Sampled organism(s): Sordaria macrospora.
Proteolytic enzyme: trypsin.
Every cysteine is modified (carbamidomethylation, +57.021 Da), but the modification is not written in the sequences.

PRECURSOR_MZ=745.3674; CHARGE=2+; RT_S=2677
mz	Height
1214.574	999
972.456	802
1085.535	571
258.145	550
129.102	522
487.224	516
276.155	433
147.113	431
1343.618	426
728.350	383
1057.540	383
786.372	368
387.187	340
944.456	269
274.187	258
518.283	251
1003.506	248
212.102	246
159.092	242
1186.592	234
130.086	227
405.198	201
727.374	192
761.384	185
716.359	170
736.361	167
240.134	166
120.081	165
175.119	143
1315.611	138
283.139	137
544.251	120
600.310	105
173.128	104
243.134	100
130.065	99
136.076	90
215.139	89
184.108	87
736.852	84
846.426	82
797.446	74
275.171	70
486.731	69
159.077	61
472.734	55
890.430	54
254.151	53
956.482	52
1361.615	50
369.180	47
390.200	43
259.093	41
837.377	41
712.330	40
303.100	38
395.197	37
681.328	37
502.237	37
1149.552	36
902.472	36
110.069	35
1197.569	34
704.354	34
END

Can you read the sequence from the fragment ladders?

Precursor neutral mass is 1488.720 Da (m/z 745.3674, charge state 2+).

y series, C-terminal residue first, counted from water plus a proton (19.018):
y1 147.113: +128.095 = K
y2 276.155: +129.042 = E
y3 405.198: +129.043 = E
y4 518.283: +113.085 = L/I
y5 704.354: +186.071 = W
y6 761.384: +57.030 = G
y7 890.430: +129.046 = E
y8 1003.506: +113.076 = L/I
What is left from the last y ion to MH+: 486.22 = a gap, left open

b series, N-terminal residue first, counted from a proton (1.007):
b 487.224: +486.217 = a gap, left open
b 600.310: +113.086 = L/I
b 786.372: +186.062 = a gap, perhaps W, or A + D, or E + G
b 972.456: +186.084 = W
b 1085.535: +113.079 = L/I
b 1214.574: +129.039 = E
b 1343.618: +129.044 = E
From the final b ion to the whole peptide (MH+ minus water): 128.10 = K

Combined: [486.217]LEGWLEEK. These steps give only the mass of each gap. Each L may be isoleucine.

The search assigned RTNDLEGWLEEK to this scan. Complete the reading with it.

RTND weighs 486.219, for the gap of 486.217.
The whole peptide comes to 1488.721 Da, against 1488.720 measured.

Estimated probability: 99%
Fragment assignments: y1-H2O at 129.102, y1-NH3 at 130.086, y1 at 147.113, immonium W at 159.092, int. LE-CO at 215.139, int. LE at 243.134, y2-H2O at 258.145, int. EE at 259.093, y2 at 276.155, y3-H2O at 387.187, y3 at 405.198, b8^2 at 486.731, b4 at 487.224, y4 at 518.283, b5 at 600.310, y5 at 704.354, b6-NH3 at 712.330, p-H2O^2 at 736.361, p-NH3^2 at 736.852, y6 at 761.384, b7 at 786.372, y7 at 890.430, a8 at 944.456, b8 at 972.456, y8 at 1003.506, a9 at 1057.540, b9 at 1085.535, a10 at 1186.592, b10-NH3 at 1197.569, b10 at 1214.574, y11-H2O at 1315.611, b11 at 1343.618